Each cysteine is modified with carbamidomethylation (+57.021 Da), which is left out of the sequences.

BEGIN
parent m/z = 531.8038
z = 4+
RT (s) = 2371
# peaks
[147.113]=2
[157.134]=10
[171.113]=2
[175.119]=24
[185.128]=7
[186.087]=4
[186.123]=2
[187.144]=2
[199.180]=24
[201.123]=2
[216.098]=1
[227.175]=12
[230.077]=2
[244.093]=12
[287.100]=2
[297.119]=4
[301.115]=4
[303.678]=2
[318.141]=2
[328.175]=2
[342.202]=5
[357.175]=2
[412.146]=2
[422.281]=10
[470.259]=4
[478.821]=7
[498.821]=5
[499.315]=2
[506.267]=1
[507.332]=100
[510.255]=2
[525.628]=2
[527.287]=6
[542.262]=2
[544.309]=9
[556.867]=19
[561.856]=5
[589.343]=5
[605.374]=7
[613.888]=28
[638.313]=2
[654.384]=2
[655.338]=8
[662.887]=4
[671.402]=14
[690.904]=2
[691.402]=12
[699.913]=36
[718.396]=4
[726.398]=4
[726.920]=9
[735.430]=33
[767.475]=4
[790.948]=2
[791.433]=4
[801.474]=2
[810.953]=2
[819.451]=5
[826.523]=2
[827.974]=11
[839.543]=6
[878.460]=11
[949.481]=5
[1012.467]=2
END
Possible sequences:
#1 LLDQGQAGDNVGILLRGTKR - very high, 99%
PTMs: none | Chemical formula: C90H158N30O29 | Monoisotopic mass: 2123.1811 Da | Bond coverage: 13 of 19 | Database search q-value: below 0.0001 | Observed mass: 2123.186 Da
Explained peaks:
int GI 171.11
y1 175.12
int QG 186.09
a2 199.18
int DQ-CO 216.10
b2 227.18
int DN 230.08
int DQ 244.09
int GDN 287.10
int DQG 301.12
b3 342.20
int LDQ 357.18
y7^2+ 422.28
b4 470.26
y8^2+ 478.82
y9-NH3^2+ 498.82
y9^2+ 507.33
b5-NH3 510.26
b5 527.29
y10^2+ 556.87
y11-NH3^2+ 605.37
y11^2+ 613.89
b6-NH3 638.31
b6 655.34
y12-NH3^2+ 662.89
y12^2+ 671.40
y13-H2O^2+ 690.90
y13-NH3^2+ 691.40
y13^2+ 699.91
y14-NH3^2+ 726.92
y14^2+ 735.43
y15-NH3^2+ 790.95
y16-NH3^2+ 819.45
y7-NH3 826.52
y16^2+ 827.97
b10 1012.47

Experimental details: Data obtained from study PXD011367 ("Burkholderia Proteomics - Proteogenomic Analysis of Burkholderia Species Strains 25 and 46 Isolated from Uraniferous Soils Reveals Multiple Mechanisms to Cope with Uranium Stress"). Species: Burkholderia sp. H5.7(2011). Digestion: trypsin. For these measurements the instrument was Q Exactive.